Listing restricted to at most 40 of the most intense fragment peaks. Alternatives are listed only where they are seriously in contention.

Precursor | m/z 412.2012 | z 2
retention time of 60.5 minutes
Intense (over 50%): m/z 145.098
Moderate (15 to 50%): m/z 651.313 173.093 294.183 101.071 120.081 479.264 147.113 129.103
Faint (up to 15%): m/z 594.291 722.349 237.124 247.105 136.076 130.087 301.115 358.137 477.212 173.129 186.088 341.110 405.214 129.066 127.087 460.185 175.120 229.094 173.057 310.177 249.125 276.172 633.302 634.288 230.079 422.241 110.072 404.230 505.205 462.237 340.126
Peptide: TAGN[+0.9840]GQFK
Confidence: 0.99
Modified residues: deamidation on N4 | Chemical formula: C35H54N10O13 | Precursor mass error: +0.8 ppm | Share of listed intensity explained: 83% | Order not fixed by the main ion series: none
Explained peaks: y1 at 147.113 | y2 at 294.183 | y3 at 422.241 | y4 at 479.264 | y5 at 594.291 | y6 at 651.313 | y7 at 722.349 | b2 at 173.093 | y1-H2O at 129.103 | y1-NH3 at 130.087 | y2-H2O at 276.172 | y3-H2O at 404.230 | y3-NH3 at 405.214 | y4-NH3 at 462.237 | y6-NH3 at 634.288 | a2 at 145.098 | int. AG at 129.066 | int. GN[+0.9840] at 173.057 | int. GQ at 186.088 | int. GN[+0.9840]G at 230.079 | int. N[+0.9840]GQ at 301.115 | int. GN[+0.9840]GQ at 358.137 | imm(Q) at 101.071 | imm(F) at 120.081

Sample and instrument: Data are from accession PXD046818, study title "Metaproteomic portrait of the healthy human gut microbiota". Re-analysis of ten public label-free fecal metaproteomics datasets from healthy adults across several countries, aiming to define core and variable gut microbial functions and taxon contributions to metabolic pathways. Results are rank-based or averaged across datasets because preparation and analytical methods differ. Conditions of this sample: organism: human gut metagenome; material: feces; clinical group: healthy. Proteins were digested with trypsin. These are HCD spectra acquired on orbitrap.